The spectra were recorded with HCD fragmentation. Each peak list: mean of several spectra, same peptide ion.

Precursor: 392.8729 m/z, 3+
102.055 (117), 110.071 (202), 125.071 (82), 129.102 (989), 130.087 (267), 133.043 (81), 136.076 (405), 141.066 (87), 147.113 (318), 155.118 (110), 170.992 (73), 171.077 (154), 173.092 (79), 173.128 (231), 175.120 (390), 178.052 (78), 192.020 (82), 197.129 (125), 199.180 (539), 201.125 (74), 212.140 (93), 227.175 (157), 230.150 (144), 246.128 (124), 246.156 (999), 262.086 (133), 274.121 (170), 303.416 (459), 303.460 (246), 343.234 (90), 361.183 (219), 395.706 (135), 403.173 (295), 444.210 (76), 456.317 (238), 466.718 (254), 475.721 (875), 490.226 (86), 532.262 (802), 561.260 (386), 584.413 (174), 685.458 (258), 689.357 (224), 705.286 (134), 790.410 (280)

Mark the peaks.
175.12,y1+ +R
246.16,y2+ +A
361.18,y3+ +N[+0.9840]
490.23,y4+ +E
561.26,y5+ +A
689.36,y6+ +K
790.41,y7+ +T
395.71,y7++
475.72,y8++ +C[+57.0215]
532.26,y9++ +L
227.18,b2+ +IL
466.72,y8-H2O++
199.18,a2+
212.14,TK-H2O internal
230.15,TK internal
246.13,LC[+57.0215]-CO internal
262.09,C[+57.0215]T internal
274.12,LC[+57.0215] internal
444.21,KAEN[+0.9840] internal
102.06,imm. E
133.04,imm. C(cam)

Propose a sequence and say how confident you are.
  ILC[+57.0215]TKAEN[+0.9840]AR (99%)

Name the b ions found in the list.
b2.